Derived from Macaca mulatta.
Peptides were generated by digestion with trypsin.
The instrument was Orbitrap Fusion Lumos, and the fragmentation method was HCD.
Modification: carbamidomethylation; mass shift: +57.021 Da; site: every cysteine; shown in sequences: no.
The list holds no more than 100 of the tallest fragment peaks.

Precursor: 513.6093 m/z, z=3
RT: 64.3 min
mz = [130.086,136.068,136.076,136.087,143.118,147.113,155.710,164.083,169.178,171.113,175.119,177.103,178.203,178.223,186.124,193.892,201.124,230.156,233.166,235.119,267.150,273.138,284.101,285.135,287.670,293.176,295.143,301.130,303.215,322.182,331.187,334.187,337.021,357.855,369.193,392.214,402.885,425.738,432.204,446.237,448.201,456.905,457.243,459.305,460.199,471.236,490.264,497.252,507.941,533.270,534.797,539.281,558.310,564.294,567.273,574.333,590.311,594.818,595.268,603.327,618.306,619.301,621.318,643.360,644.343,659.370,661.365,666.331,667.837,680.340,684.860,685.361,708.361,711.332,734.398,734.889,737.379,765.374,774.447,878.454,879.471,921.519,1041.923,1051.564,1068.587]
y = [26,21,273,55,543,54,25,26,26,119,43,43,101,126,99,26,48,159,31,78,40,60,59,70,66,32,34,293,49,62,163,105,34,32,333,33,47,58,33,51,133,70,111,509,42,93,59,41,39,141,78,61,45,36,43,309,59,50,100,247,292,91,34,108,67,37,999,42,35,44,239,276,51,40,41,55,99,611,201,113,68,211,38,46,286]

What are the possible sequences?
AVYHFFISDGVRK
Conf.: 99%

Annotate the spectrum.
{"130.086": "y1-NH3+", "136.076": "immonium Y", "143.118": "a2+", "147.113": "y1+", "171.113": "b2+", "201.124": "IS internal", "230.156": "y4++", "267.150": "FF-CO internal", "273.138": "YH-CO internal", "285.135": "HF internal", "287.670": "y5++", "295.143": "FF internal", "301.130": "YH internal", "303.215": "y2+", "322.182": "y6-H2O++", "331.187": "y6++", "432.204": "HFF internal", "448.201": "YHF internal", "456.905": "y11+++", "457.243": "y11+++ M+1", "459.305": "y4+", "471.236": "b4+", "534.797": "y9++", "574.333": "y5+", "590.311": "a5+", "594.818": "y10-NH3++", "595.268": "YHFF internal", "603.327": "y10++", "618.306": "b5+", "643.360": "y6-H2O+", "644.343": "y6-NH3+", "661.365": "y6+", "684.860": "y11++", "685.361": "y11++ M+1", "734.398": "y12++", "737.379": "a6+", "765.374": "b6+", "774.447": "y7+", "878.454": "b7+", "921.519": "y8+", "1051.564": "y9-NH3+", "1068.587": "y9+"}